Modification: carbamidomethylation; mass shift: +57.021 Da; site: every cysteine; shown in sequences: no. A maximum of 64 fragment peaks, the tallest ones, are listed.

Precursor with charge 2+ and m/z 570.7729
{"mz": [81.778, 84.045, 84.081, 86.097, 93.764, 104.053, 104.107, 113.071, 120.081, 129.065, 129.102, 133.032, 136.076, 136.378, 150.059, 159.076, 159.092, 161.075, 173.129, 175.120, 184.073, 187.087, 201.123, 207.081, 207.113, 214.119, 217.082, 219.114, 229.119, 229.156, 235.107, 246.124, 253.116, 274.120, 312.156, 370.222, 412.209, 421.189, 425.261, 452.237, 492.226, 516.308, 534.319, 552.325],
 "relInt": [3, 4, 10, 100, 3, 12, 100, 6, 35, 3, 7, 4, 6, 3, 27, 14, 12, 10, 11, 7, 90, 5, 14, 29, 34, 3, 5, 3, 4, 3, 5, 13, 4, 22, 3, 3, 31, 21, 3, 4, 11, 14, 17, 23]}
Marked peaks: immonium E-H2O = 84.045, immonium L/I = 86.097, immonium M = 104.053, immonium F = 120.081, y1 = 150.059, immonium W = 159.092, y2 = 207.081, a2 = 246.124, b2 = 274.120, b3 = 421.189, b4 = 492.226
ID: SWFAIESLGM
Confidence in the match: almost certain, 99%
Modifications: none
Elemental formula: C53H77N11O15S
Calculated monoisotopic mass: 1139.5321 Da
Precursor mass error: -0.8 ppm
Cleavages seen: 5 of 9
Protein's organism: Nematostella vectensis
Neutral mass: 1139.531 Da
Peptide ends: one end was not made by the enzyme
Order not fixed by the main ion series: S1-W2, I5-L8

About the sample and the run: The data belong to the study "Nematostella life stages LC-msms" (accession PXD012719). The biological material was derived from Nematostella vectensis. Digestion protease: trypsin. The mass spectrometer used for acquisition was Q Exactive. The software merged each recognised isotope cluster into one peak at charge 1.